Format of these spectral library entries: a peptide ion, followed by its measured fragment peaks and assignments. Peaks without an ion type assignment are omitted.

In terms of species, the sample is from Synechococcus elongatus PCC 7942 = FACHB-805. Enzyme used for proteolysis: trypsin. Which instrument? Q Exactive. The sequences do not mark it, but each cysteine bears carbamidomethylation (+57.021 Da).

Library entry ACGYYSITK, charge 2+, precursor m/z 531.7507
-----
129.102 (242) = y(1)-H2O
130.086 (153) = y(1)-NH3
133.043 (223) = immonium C(cam)
136.076 (999) = immonium Y
147.113 (259) = y(1)
173.128 (63) = int(SI-CO)
187.144 (25) = int(IT-CO)
190.064 (46) = int(CG-CO)
193.097 (155) = int(GY-CO)
201.123 (48) = int(SI)
204.080 (383) = a(2)
215.139 (61) = int(IT)
218.060 (136) = int(CG)
221.092 (192) = int(GY)
230.150 (139) = y(2)-H2O
232.075 (269) = b(2)
233.091 (72) = int(YS-H2O)
248.160 (585) = y(2)
251.103 (123) = int(YS)
289.096 (84) = b(3)
302.171 (60) = int(SIT)
361.244 (116) = y(3)
381.123 (87) = int(CGY)
384.155 (137) = int(GYY)
396.155 (67) = int(YYS-H2O)
414.166 (39) = int(YYS)
448.276 (274) = y(4)
465.233 (42) = int(YSIT)
471.188 (100) = int(GYYS)
611.339 (267) = y(5)
774.401 (107) = y(6)
831.424 (396) = y(7)
-----
Est. probability: 0.99

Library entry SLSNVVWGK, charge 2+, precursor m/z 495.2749
-----
129.102 (93) = y(1)-H2O
130.086 (47) = y(1)-NH3
147.113 (60) = y(1)
159.092 (70) = immonium W
173.128 (999) = a(2)
186.123 (41) = y(2)-H2O
187.107 (37) = y(2)-NH3
201.123 (207) = b(2)
202.082 (165) = int(SN)
204.134 (148) = y(2)
214.118 (22) = int(NV)
286.154 (23) = int(VW)
301.151 (182) = int(SNV)
313.186 (31) = int(NVV)
390.213 (275) = y(3)
400.219 (63) = int(SNVV)
489.281 (97) = y(4)
588.349 (41) = y(5)
789.424 (112) = y(7)
-----
Est. probability: 0.99

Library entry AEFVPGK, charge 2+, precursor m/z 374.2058
-----
102.055 (330) = immonium E
120.081 (250) = immonium F
127.087 (32) = int(PG-CO)
129.102 (131) = y(1)-H2O
130.086 (74) = y(1)-NH3
147.113 (180) = y(1)
155.081 (244) = int(PG)
173.092 (553) = a(2)
186.124 (65) = y(2)-H2O
201.087 (187) = b(2)
204.134 (300) = y(2)
249.123 (24) = int(EF-CO)
277.118 (22) = int(EF)
283.176 (60) = y(3)-H2O
301.187 (999) = y(3)
400.255 (56) = y(4)
547.322 (22) = y(5)
-----
Est. probability: 0.99